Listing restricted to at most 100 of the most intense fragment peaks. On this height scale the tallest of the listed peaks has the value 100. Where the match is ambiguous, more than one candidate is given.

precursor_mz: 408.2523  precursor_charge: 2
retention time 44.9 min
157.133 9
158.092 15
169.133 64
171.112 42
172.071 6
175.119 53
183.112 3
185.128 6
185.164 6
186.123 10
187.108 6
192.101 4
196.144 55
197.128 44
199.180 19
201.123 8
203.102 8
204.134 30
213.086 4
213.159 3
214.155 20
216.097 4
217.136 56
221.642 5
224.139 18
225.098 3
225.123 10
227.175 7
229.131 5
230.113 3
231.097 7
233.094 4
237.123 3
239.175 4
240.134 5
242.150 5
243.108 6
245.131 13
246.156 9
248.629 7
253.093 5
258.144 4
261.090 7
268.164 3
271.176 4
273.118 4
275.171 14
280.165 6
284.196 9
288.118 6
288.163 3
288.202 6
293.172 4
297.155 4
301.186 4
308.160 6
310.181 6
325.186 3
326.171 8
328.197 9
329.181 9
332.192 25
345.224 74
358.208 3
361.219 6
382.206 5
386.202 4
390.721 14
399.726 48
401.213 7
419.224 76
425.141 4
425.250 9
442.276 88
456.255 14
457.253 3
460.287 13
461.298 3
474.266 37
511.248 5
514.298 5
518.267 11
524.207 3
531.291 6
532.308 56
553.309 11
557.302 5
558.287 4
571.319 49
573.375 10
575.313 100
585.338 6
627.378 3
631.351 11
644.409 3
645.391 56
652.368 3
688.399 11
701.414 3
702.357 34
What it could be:
1. AVILSGAGK (almost certain)
Mods: none
Chemical formula: C36H66N10O11
Theoretical neutral mass: 814.4913 Da
Mass error: -1.5 ppm
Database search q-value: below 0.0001
Source protein: Enoyl-CoA hydratase domain-containing protein 3, mitochondrial (SPO1687, Q5LSS9)
Position in protein: 49-57
Residues whose order the peaks leave open: A1-V2, G8-K9
Fragment assignments: y5 419.224 | y7 645.391 | y6 532.308 | b2 171.112 | y2 204.134 | y4 332.192 | y3 275.171 | y2-H2O 186.123 | LSGA internal 329.181 | b3 284.196 | y5-H2O 401.213 | y2-NH3 187.108 | y6-H2O 514.298 | SGAG internal 273.118 | SGA internal 216.097 | y3-NH3 258.144 | y7-H2O 627.378
Probably mixed in: QLTEGLR (2+), giving y1 175.119 | b2 242.150 | y2 288.202 | y3 345.224 | y4 474.266 | y5 575.313 | y6 688.399

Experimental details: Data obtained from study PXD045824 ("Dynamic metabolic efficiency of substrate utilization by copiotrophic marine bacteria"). Species in the dataset: Alteromonas macleodii and Ruegeria pomeroyi DSS-3. Sample details: strain: DSS-3; material: cells; medium: acetate. Proteins were cut into peptides with trypsin. The spectra were recorded on Orbitrap Fusion.